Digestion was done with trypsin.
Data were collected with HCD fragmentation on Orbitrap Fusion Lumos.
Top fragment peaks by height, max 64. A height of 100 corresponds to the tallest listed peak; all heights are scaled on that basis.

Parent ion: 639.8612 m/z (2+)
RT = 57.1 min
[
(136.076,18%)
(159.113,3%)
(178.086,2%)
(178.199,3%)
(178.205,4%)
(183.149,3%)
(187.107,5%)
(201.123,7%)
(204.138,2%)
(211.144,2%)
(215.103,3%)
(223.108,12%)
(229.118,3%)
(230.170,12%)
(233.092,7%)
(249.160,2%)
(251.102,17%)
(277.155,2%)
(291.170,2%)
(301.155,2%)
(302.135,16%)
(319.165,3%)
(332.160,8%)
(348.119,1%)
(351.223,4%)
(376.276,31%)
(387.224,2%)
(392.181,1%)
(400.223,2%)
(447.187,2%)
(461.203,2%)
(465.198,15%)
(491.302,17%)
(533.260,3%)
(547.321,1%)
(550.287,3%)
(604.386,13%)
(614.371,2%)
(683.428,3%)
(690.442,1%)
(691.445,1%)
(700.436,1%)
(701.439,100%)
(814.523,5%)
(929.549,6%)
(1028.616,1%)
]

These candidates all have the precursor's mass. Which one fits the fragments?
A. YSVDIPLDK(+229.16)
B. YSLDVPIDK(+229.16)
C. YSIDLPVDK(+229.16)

Answer: A
The counts of b and y ions that match are 10 for A, 7 for B and 4 for C.

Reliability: near certain, 99%
Peak labels:
376.276,y1
491.302,y2
604.386,y3
701.439,y4
351.223,y4^2
814.523,y5
929.549,y6
1028.616,y7
251.102,b2
465.198,b4
683.428,y4-H2O
233.092,b2-H2O
332.160,b3-H2O
447.187,b4-H2O
223.108,a2
159.113,internal SV-CO
183.149,internal IP-CO
187.107,internal SV
201.123,internal DI-CO
211.144,internal IP
215.103,internal VD
229.118,internal DI
302.135,internal SVD
136.076,Imm-Y
230.170,tag ion